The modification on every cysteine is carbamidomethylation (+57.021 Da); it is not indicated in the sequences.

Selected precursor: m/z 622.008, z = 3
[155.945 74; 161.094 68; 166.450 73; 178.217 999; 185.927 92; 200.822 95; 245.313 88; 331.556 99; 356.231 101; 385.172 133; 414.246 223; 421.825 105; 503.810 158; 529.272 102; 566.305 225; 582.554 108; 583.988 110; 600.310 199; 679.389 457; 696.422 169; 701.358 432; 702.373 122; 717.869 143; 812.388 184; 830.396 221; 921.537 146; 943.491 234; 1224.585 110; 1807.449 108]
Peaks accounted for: 356.231 is int LK(+114.04) | 414.246 is y4 | 529.272 is y5 | 566.305 is b4 | 600.310 is y6 | 679.389 is b5 | 701.358 is y7 | 812.388 is y8-H2O | 830.396 is y8 | 921.537 is b6 | 943.491 is y9
Assignment: RYFVLK(+114.04)LETADAPAR [99%]
Modified residues: a diglycine remnant of ubiquitin on K6; Theoretical neutral mass: 1863.0003 Da; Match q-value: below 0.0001; Precursor neutral mass: 1863.002 Da

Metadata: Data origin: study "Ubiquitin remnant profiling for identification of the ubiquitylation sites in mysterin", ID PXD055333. The analysed material came from Homo sapiens. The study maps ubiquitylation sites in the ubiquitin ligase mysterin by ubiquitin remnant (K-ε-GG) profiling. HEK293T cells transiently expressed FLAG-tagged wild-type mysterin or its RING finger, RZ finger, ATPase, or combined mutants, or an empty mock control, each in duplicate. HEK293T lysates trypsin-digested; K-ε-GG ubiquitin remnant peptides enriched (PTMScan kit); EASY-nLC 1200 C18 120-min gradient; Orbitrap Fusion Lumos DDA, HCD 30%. Experimental condition: strain: HEK293T; material: cells; genotype: mysterin RING finger mutant (H4014N) overexpression; extract: K-ε-GG ubiquitin remnant peptide enrichment. Protein cleavage by trypsin. Recorded with HCD fragmentation (instrument: Orbitrap Fusion Lumos).